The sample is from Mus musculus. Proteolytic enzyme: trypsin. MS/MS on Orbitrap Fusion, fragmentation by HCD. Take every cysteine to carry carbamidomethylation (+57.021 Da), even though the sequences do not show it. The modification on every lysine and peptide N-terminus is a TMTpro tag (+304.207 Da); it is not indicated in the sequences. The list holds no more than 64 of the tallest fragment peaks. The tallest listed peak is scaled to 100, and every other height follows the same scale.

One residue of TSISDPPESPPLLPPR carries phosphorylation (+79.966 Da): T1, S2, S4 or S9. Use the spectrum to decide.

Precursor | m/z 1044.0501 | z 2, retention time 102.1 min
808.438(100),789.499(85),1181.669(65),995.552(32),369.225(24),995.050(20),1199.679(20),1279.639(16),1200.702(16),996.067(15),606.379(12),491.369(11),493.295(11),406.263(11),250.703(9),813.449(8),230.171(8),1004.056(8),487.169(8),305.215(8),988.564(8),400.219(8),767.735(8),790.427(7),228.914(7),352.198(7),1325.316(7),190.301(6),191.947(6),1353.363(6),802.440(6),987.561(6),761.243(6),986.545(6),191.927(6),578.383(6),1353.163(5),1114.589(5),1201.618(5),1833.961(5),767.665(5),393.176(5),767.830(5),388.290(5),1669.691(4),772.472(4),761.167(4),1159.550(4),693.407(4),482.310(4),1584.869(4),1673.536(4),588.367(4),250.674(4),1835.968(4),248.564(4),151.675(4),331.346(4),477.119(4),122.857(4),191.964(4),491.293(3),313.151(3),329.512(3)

site: S9 | peptide: TSISDPPES[+79.9663]PPLLPPR. S9 fits b4 at 693.407, b5 at 808.438 and y11 at 1279.639; the alternative, S4, fails to. Agreement with b3 at 606.379, b5 at 808.438 and y11 at 1279.639 is found for S9 but not for S2. Placement on S9 fits b3 at 606.379, b5 at 808.438 and y11 at 1279.639; placement on T1 does not.

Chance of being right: 0.99
Peak annotations: 808.438 [b5]; 789.499 [y7]; 1181.669 [y11-98]; 995.552 [prec-98^2+i]; 369.225 [y3]; 995.050 [prec-98^2]; 1279.639 [y11]; 606.379 [b3]; 493.295 [b2]; 406.263 [b1]; 305.215 [cleaved tag]; 790.427 [b5-18]; 352.198 [y3-17]; 987.561 [y9-98]; 578.383 [a3]; 772.472 [y7-17]; 693.407 [b4]; 482.310 [y4]; 588.367 [b3-18]